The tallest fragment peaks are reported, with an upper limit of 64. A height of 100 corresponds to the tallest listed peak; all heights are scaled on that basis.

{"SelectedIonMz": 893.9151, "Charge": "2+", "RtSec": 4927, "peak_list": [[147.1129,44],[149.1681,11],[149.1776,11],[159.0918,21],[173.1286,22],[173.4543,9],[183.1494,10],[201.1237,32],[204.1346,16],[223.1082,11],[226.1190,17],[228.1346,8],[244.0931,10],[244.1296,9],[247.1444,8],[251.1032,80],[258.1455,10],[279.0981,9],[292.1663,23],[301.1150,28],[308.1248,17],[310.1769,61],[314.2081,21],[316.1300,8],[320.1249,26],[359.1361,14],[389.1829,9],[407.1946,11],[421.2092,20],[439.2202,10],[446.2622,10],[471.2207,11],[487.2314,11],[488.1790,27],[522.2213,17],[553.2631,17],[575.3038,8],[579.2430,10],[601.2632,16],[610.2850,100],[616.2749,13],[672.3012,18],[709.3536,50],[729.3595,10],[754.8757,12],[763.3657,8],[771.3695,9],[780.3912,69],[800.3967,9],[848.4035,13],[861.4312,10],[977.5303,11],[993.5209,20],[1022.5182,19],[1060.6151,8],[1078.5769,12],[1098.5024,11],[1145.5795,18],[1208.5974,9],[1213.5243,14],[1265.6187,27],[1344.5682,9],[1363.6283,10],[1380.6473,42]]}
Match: DYKN(+0.98)GWEIAVGNEYK
Estimated probability: 99%
Calculated monoisotopic mass: 1785.8210 Da; Precursor error: -3.0 ppm; Protein match: Outer membrane protein transport protein, Ompp1/FadL/TodX family (HMPREF0397_0080, D5RA45); Protein positions: 377-391; Species: Fusobacterium nucleatum; Precursor neutral mass: 1785.816 Da
Fragment matches: y1+ (147.1129), Imm-W (159.0918), int. AVG (228.1346), int. NE (244.0931), int. KN(+0.98) (244.1296), a2+ (251.1032), b2+ (279.0981), y2-H2O+ (292.1663), int. GNE (301.1150), y2+ (310.1769), int. WE (316.1300), int. N(+0.98)GW (359.1361), b3-H2O+ (389.1829), b3+ (407.1946), y3-H2O+ (421.2092), y3+ (439.2202), int. KN(+0.98)GW (487.2314), int. N(+0.98)GWE (488.1790), b4+ (522.2213), y4+ (553.2631), b5+ (579.2430), y5+ (610.2850), y6+ (709.3536), y13++ (754.8757), y7-NH3+ (763.3657), y7+ (780.3912), y9+ (1022.5182), y10+ (1208.5974), y11+ (1265.6187), y12-NH3+ (1363.6283), y12+ (1380.6473)

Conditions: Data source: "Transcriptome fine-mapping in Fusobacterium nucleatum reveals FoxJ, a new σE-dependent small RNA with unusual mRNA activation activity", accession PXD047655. This one is from Fusobacterium nucleatum subsp. nucleatum ATCC 23726. Experimental condition: strain: ATCC 23726; material: cells; genome: NZ_CP028109.1. Proteolytic enzyme: trypsin. The fragmentation method was HCD, and the measurements were made on Orbitrap Fusion.